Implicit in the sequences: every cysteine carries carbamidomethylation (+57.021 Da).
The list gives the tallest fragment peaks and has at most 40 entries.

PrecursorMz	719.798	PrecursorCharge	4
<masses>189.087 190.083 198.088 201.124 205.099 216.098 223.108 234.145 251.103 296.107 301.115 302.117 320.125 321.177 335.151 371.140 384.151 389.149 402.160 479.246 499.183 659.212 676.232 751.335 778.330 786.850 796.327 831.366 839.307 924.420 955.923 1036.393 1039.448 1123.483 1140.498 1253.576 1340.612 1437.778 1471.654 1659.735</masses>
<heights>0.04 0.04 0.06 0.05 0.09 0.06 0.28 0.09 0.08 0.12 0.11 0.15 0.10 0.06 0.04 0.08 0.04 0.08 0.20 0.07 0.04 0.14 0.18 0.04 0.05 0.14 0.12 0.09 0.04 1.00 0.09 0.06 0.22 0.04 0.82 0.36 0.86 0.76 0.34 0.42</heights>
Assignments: 234.145 y2 | 321.177 y3 | 479.246 y5 | 924.420 y8 | 1039.448 y9 | 1140.498 y10 | 1253.576 y11 | 1340.612 y12 | 1471.654 y13 | 786.850 y14²⁺ | 1659.735 y15 | 301.115 b3 | 402.160 b4 | 676.232 b6 | 839.307 b7 | 384.151 b4-H2O | 499.183 b5-NH3 | 659.212 b6-NH3 | 189.087 internal-ST | 198.088 internal-TN-H2O | 201.124 internal-SI | 216.098 internal-TN | 223.108 internal-SY-CO | 251.103 internal-SY | 302.117 internal-STM-H2O | 320.125 internal-STM
Shortlist:
#1 N(+0.98)GQTNCYQSYSTMSITDCRETGSSK	probable
#2 NGQ(+0.98)TNCYQSYSTMSITDCRETGSSK	outside chance
The fragments leave the site open.
Molecular formula: C113H178N34O48S3
Bonds covered: 15 of 24
From protein: Ribonuclease pancreatic (RNASE1, P61823)
Protein's organism: Bos taurus
Measured neutral mass: 2875.163 Da

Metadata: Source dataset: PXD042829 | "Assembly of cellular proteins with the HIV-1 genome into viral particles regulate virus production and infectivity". The specimen is from Homo sapiens. Cleaved with trypsin. Mass spectrometer: Q Exactive. Fragment m/z values are singly charged equivalents where a charge could be assigned, and as recorded otherwise.